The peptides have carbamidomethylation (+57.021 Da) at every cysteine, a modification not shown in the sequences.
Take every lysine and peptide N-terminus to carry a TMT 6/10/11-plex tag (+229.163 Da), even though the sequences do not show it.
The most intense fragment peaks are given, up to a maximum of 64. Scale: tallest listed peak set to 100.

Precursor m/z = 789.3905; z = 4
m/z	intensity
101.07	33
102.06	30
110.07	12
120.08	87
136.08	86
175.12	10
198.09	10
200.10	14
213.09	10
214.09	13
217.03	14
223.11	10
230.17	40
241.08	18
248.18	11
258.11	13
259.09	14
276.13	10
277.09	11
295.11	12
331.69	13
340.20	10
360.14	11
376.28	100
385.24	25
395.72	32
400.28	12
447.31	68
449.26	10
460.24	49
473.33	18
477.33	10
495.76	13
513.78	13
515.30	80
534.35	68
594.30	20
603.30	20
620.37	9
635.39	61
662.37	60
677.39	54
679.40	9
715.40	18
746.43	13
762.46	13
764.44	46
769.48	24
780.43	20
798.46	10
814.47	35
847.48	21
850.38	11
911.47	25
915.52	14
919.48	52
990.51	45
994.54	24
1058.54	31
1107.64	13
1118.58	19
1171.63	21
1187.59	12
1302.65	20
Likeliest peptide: AVDFQEAQSYADDNSLLFM(+15.99)ETSAK - 99%
Modified residues: oxidation on M19 | Formula: C132[13C]8H214N30[15N]2O48S | Monoisotopic mass: 3153.5218 Da | Error: +3.5 ppm | From protein: Ras-related protein Rab-5A (Rab5a, M0RC99) | Species: Rattus norvegicus | Neutral mass: 3153.533 Da | Order not fixed by the main ion series: A1-V2, Q5-E6, S9-L16
Labelled peaks: 101.07 immonium Q, 102.06 immonium E, 120.08 immonium F, 136.08 immonium Y, 200.10 int. AQ, 230.17 cleaved tag, 258.11 int. QE, 276.13 int. FQ, 277.09 int. M(+15.99)E, 295.11 int. FM(+15.99), 376.28 y1+, 400.28 b2+, 447.31 y2+, 515.30 b3+, 534.35 y3+, 635.39 y4+, 662.37 b4+, 746.43 y5-H2O+, 764.44 y5+, 847.48 y6-CH4SO+, 911.47 y6+, 919.48 b6+, 990.51 b7+, 994.54 y7-CH4SO+, 1058.54 y7+, 1118.58 b8+, 1171.63 y8+, 1187.59 b9-H2O+

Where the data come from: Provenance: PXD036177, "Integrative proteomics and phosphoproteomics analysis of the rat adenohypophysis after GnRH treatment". Organism: Rattus norvegicus. Sample conditions: material: adenohypophysis; multiplexed conditions: negative control and GnRH (gonadorelin) treated. Protease: trypsin. Run on Q Exactive HF, fragmented with HCD.